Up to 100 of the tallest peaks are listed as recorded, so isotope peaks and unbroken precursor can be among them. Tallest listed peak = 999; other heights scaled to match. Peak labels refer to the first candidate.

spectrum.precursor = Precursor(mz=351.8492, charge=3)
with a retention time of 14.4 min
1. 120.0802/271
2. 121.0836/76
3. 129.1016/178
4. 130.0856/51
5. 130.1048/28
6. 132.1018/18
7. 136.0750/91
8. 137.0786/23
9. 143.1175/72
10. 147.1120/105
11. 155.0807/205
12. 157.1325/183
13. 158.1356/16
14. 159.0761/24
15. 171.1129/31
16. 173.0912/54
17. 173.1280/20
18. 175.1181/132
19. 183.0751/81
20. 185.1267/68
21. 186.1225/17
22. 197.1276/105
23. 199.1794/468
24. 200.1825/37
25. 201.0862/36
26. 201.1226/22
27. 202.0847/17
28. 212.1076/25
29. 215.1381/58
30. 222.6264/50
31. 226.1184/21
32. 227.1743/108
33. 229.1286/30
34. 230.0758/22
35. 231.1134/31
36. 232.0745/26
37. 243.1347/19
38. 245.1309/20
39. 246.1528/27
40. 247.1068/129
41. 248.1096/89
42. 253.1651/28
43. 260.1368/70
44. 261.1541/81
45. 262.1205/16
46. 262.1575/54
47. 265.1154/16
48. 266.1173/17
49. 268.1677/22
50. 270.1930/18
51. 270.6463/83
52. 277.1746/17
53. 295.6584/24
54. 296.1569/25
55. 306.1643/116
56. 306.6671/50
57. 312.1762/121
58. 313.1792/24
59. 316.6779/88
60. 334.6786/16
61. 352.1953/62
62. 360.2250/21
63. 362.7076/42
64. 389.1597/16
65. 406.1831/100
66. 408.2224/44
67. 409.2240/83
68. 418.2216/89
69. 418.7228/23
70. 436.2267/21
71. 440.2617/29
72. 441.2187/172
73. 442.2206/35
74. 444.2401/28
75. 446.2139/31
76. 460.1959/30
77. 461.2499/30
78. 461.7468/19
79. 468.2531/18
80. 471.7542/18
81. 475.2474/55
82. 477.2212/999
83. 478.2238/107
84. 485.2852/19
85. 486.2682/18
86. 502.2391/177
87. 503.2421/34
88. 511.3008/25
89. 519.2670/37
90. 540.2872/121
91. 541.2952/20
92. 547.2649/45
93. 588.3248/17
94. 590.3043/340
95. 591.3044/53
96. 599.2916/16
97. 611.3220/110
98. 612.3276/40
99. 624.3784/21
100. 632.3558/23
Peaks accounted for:
175.1181  y1
312.1762  y2
441.2187  y3
540.2872  y4
270.6463  y4^2
611.3220  y5
306.1643  y5^2
362.7076  y6^2
201.0862  b2
212.1076  y3-18^2
418.2216  y7-18^2
183.0751  b2-18
173.0912  a2
306.6671  y5^2+i
313.1792  y2+i
418.7228  y7-18^2+i
442.2206  y3+i
541.2952  y4+i
612.3276  y5+i
Candidate sequences:
1. EAELAVEHR (almost certain, 99%)
Modifications: none | Chemical formula: C44H72N14O16 | Theoretical neutral mass: 1052.5251 Da | Explained intensity: 19% | Cleavages seen: 7 of 8 | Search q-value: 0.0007 | Source protein: Perilipin-1 homolog (plin-1, A8WHP8) | Neutral mass: 1052.526 Da | Residues the ladder does not order: E1-A2

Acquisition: Sample: Caenorhabditis elegans. The sample: material: embryos; treatment: heat stress (26 °C); extract: GFP-Trap immunoprecipitation. Cleaved with trypsin. Setup: Orbitrap Exploris 480, HCD.